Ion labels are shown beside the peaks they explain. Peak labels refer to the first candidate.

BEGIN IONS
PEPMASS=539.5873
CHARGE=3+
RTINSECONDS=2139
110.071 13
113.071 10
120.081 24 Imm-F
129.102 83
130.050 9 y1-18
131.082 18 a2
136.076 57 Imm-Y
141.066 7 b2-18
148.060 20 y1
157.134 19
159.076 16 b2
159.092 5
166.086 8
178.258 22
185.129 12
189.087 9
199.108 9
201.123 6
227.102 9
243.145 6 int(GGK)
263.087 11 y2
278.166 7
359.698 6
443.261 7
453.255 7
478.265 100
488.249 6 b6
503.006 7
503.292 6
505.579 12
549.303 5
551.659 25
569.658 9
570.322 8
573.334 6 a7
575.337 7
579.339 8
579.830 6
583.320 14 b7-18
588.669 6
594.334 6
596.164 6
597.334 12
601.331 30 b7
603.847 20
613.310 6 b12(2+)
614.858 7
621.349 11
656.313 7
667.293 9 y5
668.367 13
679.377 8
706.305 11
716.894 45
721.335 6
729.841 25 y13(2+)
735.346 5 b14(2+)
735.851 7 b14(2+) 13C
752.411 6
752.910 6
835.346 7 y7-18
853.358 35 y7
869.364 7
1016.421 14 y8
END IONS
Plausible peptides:
1. GTGGKSIYGEKFEDE | 99%
Elemental formula: C70H105N17O27 | Precursor error: +2.2 ppm | Intensity explained: 35% | Bonds covered: 8 of 14 | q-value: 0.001 | Observed mass: 1615.740 Da | Order not shown by the fragments: G1-T2, G3-S6, G9-E10, K11-F12

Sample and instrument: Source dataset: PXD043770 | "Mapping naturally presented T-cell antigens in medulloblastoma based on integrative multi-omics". Sample species: Homo sapiens. Conditions of this sample: material: brain tumor tissue; clinical group: medulloblastoma; extract: HLA class II immunoprecipitation (Tü39 and L243). Undigested sample; no protease applied. Fragmentation: HCD; instrument: Orbitrap Fusion Lumos.